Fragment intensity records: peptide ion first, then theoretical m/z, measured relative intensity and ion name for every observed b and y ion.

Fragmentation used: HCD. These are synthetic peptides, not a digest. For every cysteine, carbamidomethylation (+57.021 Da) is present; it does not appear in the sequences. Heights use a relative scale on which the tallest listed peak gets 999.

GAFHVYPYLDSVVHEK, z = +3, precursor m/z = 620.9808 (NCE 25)
147.1128	90	y1
276.1554	70	y2
349.6952	70	y6^2
386.6925	549	b7^2
407.2087	160	y7^2
413.2143	230	y3
463.7507	150	y8^2
468.2242	220	b8^2
512.2827	250	y4
524.7662	210	b9^2
582.2797	80	b10^2
593.8088	120	y10^2
611.3511	160	y5
625.7957	70	b11^2
675.3250	539	b6
698.3832	420	y6
724.8641	70	b13^2
772.3777	50	b7
793.3936	100	b14^2
813.4101	999	y7
926.4942	440	y8
935.4410	709	b8
1048.5250	70	b9
1089.5575	50	y9
1163.5520	90	b10

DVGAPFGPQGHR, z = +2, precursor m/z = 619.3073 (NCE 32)
175.1190	80	y1
215.1026	260	b2
272.1241	839	b3
312.1779	20	y2
326.1697	40	y6^2
343.1612	140	b4
369.1993	50	y3
399.7039	70	y7^2
440.2140	20	b5
448.2303	879	y8^2
483.7488	70	y9^2
512.2596	60	y10^2
561.7938	10	y11^2
594.3107	140	y5
651.3322	360	y6
798.4006	160	y7
895.4533	999	y8
966.4904	20	y9
1023.5119	140	y10

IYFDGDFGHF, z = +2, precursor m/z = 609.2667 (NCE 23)
277.1547	579	b2
303.1452	20	y2
360.1666	20	y3
424.2231	50	b3
471.1931	90	y8^2
507.2350	50	y4
526.7272	20	b9^2
539.2500	40	b4
552.7247	90	y9^2
622.2620	20	y5
679.2834	130	y6
794.3104	250	y7
941.3788	999	y8
1104.4421	160	y9

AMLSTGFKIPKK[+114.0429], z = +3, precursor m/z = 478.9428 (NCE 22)
203.0849	130	b2
261.1557	20	y1
316.1689	10	b3
466.2898	20	y7^2
486.3035	40	y3
516.8137	30	y8^2
560.3297	240	y9^2
599.3875	10	y4
616.8717	999	y10^2
682.3920	130	y11^2

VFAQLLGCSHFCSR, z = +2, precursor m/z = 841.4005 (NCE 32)
175.1190	130	y1
247.1441	400	b2
262.1510	40	y2
318.1812	70	b3
422.1816	140	y3
446.2398	80	b4
559.3239	70	b5
569.2501	120	y4
618.7842	60	y10^2
706.3090	130	y5
793.3410	190	y6
953.3716	210	y7
1010.3931	999	y8
1123.4772	759	y9
1236.5613	390	y10
1364.6198	70	y11
1435.6569	70	y12

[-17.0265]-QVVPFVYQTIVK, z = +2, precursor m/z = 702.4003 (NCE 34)
147.1128	180	y1
211.1077	40	b2
246.1812	190	y2
310.1761	60	b3
359.2653	90	y3
407.2289	120	b4
460.3130	210	y4
499.2895	10	y8^2
547.8159	809	y9^2
554.2973	80	b5
588.3715	180	y5
653.3657	30	b6
751.4349	999	y6
850.5033	939	y7
997.5717	519	y8
1094.6245	460	y9

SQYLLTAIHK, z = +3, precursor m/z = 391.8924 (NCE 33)
147.1128	170	y1
216.0979	999	b2
234.6501	40	y4^2
284.1717	889	y2
285.1739	170	y5^2
341.7159	30	y6^2
379.1612	589	b3
397.2558	260	y3
398.2580	60	y7^2
468.2929	380	y4
492.2453	80	b4
569.3406	599	y5
605.3293	10	b5
682.4246	410	y6
795.5087	80	y7

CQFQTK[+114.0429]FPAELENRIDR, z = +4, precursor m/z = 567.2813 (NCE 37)
175.1190	230	y1
289.0965	230	b2
337.1906	50	y5^2
403.2299	30	y3
404.8826	50	y10^3
436.1649	120	b3
458.2540	110	y7^2
522.7753	80	y8^2
558.2938	230	y9^2
564.2235	40	b4
568.3005	20	y13^3
606.8202	999	y10^2
665.2712	40	b5
680.3544	260	y11^2
801.4233	20	y12^2
851.9472	30	y13^2
907.4091	20	b6